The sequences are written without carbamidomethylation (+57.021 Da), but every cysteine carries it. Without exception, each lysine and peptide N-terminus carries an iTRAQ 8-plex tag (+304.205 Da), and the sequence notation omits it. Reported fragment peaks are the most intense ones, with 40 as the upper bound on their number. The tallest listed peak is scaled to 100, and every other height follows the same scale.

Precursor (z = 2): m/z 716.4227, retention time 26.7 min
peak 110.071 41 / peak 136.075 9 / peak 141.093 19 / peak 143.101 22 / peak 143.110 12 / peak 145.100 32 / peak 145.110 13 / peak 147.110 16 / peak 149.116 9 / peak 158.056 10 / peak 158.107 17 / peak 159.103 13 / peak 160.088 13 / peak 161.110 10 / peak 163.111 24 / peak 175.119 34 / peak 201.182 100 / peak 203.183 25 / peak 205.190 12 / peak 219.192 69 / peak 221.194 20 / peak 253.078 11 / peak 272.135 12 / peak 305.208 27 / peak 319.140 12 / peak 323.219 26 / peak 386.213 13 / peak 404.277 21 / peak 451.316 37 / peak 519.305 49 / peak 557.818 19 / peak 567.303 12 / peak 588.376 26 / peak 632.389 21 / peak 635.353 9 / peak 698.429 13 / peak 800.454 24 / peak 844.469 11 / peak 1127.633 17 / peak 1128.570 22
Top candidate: VDIPDHK - good, 95%
Modified residues: only the fixed ones
Intensity explained: 26%
Bonds covered: 5 of 6
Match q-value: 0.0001
Protein's organism: Penaeus vannamei
Peptide ends: one end was not made by the enzyme
Residues the ladder does not order: P4-D5
Peak annotations:
immonium H 110.071
b1+ 404.277
y1+ 451.316
b2+ 519.305
y2+ 588.376
b3+ 632.389
y4+ 800.454
b5+ 844.469

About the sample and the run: The sample under study is from Penaeus vannamei. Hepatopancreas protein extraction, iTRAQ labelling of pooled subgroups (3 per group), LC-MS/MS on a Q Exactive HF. Experimental condition: material: hepatopancreas; treatment: white spot syndrome virus infection; time: 12 h post infection. Protease: trypsin. Recorded on Q Exactive HF.